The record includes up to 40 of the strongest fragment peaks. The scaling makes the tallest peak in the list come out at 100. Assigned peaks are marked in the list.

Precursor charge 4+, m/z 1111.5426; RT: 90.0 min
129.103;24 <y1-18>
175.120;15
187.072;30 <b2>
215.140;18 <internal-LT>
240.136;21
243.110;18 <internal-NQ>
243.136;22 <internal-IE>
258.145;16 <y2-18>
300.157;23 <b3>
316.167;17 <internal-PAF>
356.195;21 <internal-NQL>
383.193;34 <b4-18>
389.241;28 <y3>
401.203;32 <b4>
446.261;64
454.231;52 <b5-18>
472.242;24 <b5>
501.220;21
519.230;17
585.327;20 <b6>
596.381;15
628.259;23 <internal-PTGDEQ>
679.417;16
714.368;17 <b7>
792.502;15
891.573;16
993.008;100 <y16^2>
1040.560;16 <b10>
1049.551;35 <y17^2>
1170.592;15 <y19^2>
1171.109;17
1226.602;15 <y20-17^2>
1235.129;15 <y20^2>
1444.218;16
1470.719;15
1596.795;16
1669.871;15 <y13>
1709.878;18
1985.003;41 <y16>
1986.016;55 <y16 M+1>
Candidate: DALTAIEKPTGDEQSSGC[Carbamidomethyl]LENQLPAFLEELC[Carbamidomethyl]HEKEILEK selected as M+1 [probable]
PTMs: carbamidomethylation on C18 and carbamidomethylation on C31 | Calculated monoisotopic mass: 4441.1305 Da | Explained intensity: 72% | From protein: Alpha-fetoprotein (AFP, P02771) | Protein positions: 69-107 | Taxon: Homo sapiens | Order not shown by the fragments: D1-A2, K8-T10, G11-L19, N21-Q22, P24-F26, L27-I36, L37-K39

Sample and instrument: Derived from Homo sapiens. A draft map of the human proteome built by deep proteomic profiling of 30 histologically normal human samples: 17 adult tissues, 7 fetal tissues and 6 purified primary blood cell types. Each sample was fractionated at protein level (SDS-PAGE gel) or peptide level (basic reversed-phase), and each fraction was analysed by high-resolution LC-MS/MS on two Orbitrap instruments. Experimental condition: clinical group: histologically normal; time: fetal; material: liver; extract: basic reversed-phase peptide fractionation; method: basic reversed-phase fractionation, LTQ Orbitrap Elite; fraction: 08. Cleaved with trypsin. The experiment used HCD for fragmentation.